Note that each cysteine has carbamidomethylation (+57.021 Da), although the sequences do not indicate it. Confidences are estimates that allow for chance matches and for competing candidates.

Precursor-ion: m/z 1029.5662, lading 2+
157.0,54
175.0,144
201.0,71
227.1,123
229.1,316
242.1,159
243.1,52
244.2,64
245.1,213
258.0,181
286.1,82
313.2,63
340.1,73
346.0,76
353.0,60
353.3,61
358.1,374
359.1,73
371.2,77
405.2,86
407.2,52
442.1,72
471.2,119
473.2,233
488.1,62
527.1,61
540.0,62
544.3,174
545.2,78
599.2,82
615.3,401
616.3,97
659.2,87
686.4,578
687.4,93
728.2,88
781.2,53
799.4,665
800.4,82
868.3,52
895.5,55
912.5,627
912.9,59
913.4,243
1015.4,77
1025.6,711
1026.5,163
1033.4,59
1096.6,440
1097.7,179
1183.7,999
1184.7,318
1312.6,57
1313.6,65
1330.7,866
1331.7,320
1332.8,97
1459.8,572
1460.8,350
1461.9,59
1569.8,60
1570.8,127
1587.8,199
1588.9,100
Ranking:
- LDELQEFSAIILAAAGLQR (almost certain)
Calculated monoisotopic mass: 2057.1157 Da; Precursor error: +1.0 ppm; Share of listed intensity explained: 82%; Bond coverage: 15 of 18; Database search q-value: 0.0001; Precursor neutral mass: 2057.118 Da
Marked peaks: 157.0 is y1-H2O | 175.0 is y1 | 201.0 is a2 | 229.1 is b2 | 286.1 is y2-NH3 | 340.1 is b3-H2O | 358.1 is b3 | 359.1 is b3 iso1 | 471.2 is b4 | 473.2 is y4 | 544.3 is y5 | 545.2 is y5 iso1 | 599.2 is b5 | 615.3 is y6 | 616.3 is y6 iso1 | 686.4 is y7 | 687.4 is y7 iso1 | 728.2 is b6 | 799.4 is y8 | 800.4 is y8 iso1 | 895.5 is y9-NH3 | 912.5 is y9 | 1015.4 is b9-H2O | 1025.6 is y10 | 1026.5 is y10 iso1 | 1033.4 is b9 | 1096.6 is y11 | 1097.7 is y11 iso1 | 1183.7 is y12 | 1184.7 is y12 iso1 | 1312.6 is y13-H2O | 1330.7 is y13 | 1331.7 is y13 iso1 | 1459.8 is y14 | 1460.8 is y14 iso1 | 1569.8 is y15-H2O | 1570.8 is y15-NH3 | 1587.8 is y15 | 1588.9 is y15 iso1

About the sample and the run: The protease used was trypsin. Fragmentation method: HCD. Fragments were measured at unit resolution, so match them within 0.5 m/z.